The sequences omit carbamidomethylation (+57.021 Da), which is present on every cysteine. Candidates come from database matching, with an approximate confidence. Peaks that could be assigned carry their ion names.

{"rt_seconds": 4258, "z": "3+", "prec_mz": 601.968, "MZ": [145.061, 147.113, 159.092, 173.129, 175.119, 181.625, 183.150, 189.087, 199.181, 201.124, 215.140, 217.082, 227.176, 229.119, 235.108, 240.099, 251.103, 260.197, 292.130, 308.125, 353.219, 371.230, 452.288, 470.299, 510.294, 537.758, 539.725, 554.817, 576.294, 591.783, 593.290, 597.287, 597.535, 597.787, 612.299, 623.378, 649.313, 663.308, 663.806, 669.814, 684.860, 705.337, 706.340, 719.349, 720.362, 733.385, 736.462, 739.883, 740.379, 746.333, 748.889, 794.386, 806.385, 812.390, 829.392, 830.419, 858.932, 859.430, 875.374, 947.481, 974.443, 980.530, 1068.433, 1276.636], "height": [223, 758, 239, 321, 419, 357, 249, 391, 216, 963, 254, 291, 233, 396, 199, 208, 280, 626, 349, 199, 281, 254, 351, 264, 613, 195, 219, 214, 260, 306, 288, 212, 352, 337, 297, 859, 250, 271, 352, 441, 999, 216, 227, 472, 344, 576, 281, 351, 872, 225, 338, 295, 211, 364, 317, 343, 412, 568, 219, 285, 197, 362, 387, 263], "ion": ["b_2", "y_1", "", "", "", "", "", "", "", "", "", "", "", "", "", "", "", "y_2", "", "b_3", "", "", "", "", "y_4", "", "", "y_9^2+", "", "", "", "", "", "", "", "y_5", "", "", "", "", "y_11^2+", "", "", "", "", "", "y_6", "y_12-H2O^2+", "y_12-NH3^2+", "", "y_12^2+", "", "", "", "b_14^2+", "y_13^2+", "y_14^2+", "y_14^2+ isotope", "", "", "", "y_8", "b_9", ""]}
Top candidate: SGYQMEKDELLSYIK (99%)
Mods: none; Cleavages seen: 11 of 14; Protein match: CCA tRNA nucleotidyltransferase 1, mitochondrial (Trnt1, G3H337); Location: 418-432; Species: Cricetulus griseus; Observed mass: 1802.882 Da

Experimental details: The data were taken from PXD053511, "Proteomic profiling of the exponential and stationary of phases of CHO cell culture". Source organism: Cricetulus griseus. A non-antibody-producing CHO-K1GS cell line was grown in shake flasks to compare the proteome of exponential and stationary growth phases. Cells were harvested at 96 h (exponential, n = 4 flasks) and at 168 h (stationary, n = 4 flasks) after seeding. Peptides were generated by digestion with trypsin. Measured on Orbitrap Eclipse (HCD).